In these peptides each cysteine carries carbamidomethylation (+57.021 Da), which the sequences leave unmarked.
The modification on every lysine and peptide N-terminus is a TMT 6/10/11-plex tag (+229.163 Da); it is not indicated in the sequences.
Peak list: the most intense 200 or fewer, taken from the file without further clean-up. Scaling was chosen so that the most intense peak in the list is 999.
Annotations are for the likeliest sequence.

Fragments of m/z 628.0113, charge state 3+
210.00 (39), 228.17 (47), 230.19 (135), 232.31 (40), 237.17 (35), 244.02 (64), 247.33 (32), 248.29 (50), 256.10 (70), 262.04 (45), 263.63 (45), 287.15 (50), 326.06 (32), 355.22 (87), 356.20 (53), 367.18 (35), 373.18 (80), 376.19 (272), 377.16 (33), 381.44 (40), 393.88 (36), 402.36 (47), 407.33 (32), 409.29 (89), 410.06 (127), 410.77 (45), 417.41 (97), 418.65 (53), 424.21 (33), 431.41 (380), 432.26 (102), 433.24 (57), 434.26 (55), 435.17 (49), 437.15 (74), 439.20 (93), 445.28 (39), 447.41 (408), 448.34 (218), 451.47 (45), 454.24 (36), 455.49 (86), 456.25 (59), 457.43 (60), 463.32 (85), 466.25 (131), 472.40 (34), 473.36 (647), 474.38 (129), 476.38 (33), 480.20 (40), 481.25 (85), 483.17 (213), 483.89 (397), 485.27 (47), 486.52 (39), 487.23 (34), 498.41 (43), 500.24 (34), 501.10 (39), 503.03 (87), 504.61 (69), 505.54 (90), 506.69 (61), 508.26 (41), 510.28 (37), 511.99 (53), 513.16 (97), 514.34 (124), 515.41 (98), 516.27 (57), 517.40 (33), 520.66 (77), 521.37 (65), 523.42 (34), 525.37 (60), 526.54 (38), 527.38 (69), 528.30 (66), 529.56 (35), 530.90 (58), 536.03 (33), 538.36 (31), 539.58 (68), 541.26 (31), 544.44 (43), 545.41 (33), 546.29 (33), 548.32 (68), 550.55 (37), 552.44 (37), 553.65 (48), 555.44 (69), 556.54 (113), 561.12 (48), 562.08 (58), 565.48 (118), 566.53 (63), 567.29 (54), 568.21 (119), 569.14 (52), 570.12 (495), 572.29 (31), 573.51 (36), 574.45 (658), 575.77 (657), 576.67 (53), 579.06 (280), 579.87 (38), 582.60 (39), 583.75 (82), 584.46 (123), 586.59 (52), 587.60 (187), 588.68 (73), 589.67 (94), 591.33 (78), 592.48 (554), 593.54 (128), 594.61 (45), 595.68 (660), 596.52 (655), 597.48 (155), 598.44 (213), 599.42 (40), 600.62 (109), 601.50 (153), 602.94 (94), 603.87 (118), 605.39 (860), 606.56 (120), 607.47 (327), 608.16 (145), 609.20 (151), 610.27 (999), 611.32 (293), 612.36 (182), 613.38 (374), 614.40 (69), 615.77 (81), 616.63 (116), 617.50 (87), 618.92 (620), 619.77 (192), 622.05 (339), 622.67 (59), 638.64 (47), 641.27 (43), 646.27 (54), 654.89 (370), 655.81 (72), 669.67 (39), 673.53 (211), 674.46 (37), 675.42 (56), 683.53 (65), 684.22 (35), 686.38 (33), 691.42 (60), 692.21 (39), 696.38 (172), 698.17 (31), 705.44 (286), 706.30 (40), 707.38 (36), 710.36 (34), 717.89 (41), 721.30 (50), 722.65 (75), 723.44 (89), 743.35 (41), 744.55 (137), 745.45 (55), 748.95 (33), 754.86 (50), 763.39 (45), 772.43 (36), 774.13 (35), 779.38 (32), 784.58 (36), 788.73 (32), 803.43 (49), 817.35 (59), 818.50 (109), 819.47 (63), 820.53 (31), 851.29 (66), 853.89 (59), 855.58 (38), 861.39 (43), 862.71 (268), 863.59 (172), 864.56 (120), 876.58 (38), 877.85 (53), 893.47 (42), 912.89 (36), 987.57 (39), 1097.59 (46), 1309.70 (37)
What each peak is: y1 +K = 376.19, y2 +P = 473.36, y3 +T = 574.45, y4 +V = 673.53, y5 +A = 744.55, y7 +NE = 987.57, y9^2 +GE = 587.60, b1 +H = 367.18, b2 +R = 523.42, b4^2 +GE = 355.22, b7^2 +GEN = 505.54, b8^2 +E = 570.12, b9^2 +A = 605.39, b10^2 +V = 654.89, b11^2 +T = 705.44, b11-H2O^2 = 696.38, precursor-H2O^3 = 622.05, y1 isotope = 377.16, y2 isotope = 474.38, y4 isotope = 674.46, y5 isotope = 745.45
Proposed sequence: HRGEGENEAVTPK
Conf.: 0.99
Molecular formula: C74[13C]8H134N22[15N]2O26
Error: +0.6 ppm
Intensity explained: 23%
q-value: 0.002
Precursor neutral mass: 1881.012 Da
Order not shown by the fragments: G3-E4, G5-E6

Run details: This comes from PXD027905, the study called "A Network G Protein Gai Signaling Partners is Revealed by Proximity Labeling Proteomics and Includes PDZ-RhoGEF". Material from Homo sapiens was analysed. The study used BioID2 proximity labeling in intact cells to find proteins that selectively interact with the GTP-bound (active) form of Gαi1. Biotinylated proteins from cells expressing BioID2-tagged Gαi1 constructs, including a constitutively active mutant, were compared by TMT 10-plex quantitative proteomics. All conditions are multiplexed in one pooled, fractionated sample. Enzymatic digestion was performed using trypsin. Fragmentation by CID; spectra measured on Orbitrap Fusion. The fragment scans are low resolution (about ±0.5 m/z).